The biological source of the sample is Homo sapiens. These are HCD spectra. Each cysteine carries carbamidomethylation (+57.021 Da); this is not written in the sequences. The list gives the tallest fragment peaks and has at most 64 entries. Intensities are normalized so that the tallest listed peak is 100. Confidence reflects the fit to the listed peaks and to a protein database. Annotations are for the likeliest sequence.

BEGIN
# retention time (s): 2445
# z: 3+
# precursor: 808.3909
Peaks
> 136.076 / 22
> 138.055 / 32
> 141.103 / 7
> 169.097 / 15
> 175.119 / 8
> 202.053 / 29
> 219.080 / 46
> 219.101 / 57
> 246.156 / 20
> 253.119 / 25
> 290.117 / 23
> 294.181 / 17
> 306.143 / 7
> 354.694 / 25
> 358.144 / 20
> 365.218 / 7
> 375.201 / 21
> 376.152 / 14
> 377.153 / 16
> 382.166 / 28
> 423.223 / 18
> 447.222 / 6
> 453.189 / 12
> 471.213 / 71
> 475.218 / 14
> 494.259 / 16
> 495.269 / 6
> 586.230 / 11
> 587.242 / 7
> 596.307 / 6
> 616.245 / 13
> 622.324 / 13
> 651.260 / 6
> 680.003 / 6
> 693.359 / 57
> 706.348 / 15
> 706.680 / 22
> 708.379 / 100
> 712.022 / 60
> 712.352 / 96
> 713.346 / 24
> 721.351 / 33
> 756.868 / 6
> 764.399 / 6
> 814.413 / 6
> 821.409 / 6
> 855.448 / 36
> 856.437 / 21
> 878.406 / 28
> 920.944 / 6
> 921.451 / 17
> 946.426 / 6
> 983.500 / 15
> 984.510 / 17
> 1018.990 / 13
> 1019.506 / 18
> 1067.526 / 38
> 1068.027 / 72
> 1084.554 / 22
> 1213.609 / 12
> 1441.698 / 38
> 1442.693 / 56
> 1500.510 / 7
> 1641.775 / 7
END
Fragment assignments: 175.119 = y1 +R; 246.156 = y2 +A; 375.201 = y3 +E; 708.379 = y6 +PHV; 354.694 = y6^2; 855.448 = y7 +F; 983.500 = y8 +Q; 1084.554 = y9 +T; 1213.609 = y10 +E; 1441.698 = y12 +PM; 721.351 = y12^2; 756.868 = y13^2 +A; 920.944 = y17^2; 1018.990 = y19^2 +PV; 1067.526 = y20^2 +P; 712.022 = y20^3; 219.080 = b2 +AM(ox); 290.117 = b3 +A; 712.352 = y12-H2O^2; 294.181 = int(PPV); 358.144 = int(PME); 365.218 = int(APPV); 423.223 = int(PPVE); 494.259 = int(PPVEA); 984.510 = y8 M+1; 1068.027 = y20^2 M+1; 1442.693 = y12 M+1
Candidate peptides: {"AM(ox)APPVEAGAAPMETQFPHVEAR": "confident, 99%"}
Molecular formula: C105H163N29O33S2; Calculated monoisotopic mass: 2422.1410 Da; Share of listed intensity explained: 56%; Organism: Homo sapiens; Neutral mass: 2422.151 Da